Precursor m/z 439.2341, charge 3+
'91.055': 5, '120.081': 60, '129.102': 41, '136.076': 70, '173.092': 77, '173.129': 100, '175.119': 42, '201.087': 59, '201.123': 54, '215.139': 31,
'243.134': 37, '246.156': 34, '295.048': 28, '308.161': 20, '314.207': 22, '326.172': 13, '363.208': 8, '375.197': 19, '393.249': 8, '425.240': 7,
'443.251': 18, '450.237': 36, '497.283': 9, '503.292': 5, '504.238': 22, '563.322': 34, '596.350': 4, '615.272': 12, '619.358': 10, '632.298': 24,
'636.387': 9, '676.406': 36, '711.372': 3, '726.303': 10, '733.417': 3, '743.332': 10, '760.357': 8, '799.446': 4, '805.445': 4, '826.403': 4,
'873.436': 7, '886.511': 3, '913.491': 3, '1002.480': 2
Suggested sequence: SLLEIQQEEAR
Conf.: 99%
Mods: none
Chemical formula: C55H94N16O21
Measured neutral mass: 1314.680 Da
Residues whose order the peaks leave open: S1-L2
Marked peaks:
173.129 a(2)
201.123 b(2)
175.119 y(1)
246.156 y(2)
632.298 y(5)
504.238 y(4)
314.207 b(3)
375.197 y(3)
443.251 b(4)
615.272 y(5)-NH3
743.332 y(6)-NH3
760.357 y(6)
425.240 b(4)-H2O
873.436 y(7)
1002.480 y(8)

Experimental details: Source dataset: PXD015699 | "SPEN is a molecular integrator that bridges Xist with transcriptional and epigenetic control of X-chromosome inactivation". Source organism: Mus musculus. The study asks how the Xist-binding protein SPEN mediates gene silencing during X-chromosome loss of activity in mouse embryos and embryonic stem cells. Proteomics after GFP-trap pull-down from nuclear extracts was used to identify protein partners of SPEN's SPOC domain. Digestion: trypsin. Acquisition: HCD on Q Exactive HF-X.